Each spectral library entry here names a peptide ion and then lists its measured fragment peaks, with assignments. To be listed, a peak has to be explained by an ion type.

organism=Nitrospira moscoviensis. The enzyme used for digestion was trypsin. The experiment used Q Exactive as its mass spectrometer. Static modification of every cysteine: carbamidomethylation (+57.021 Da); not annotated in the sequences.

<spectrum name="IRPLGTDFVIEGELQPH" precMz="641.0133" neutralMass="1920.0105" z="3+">
<productMz>156.08 175.12 187.07 215.14 226.12 235.12 242.15 243.13 253.13 253.17 270.19 298.10 300.16 316.11 363.18 364.16 381.19 429.20 450.75 484.24 494.27 680.34 753.43 809.38 872.50 900.49 922.47 971.57 999.56 1084.65 1112.64</productMz>
<height>335 46 70 110 52 437 109 99 999 106 55 42 61 54 63 136 47 38 77 50 62 171 752 93 66 465 75 216 357 44 44</height>
<ann>"y1+" "b3-H2O++" "internal EG" "internal IE-CO" "internal QP" "y2-H2O+" "internal LQ" "internal IE" "y2+" "b2-NH3+" "b2+" "internal EGE-H2O" "internal IEG" "internal EGE" "y3-H2O+" "y3-NH3+" "y3+" "internal IEGE" "b8++" "internal PLGTD" "y4+" "y6+" "b7+" "y7+" "a8+" "b8+" "y8+" "a9+" "b9+" "a10+" "b10+"</ann>
</spectrum>
Posterior probability: 0.99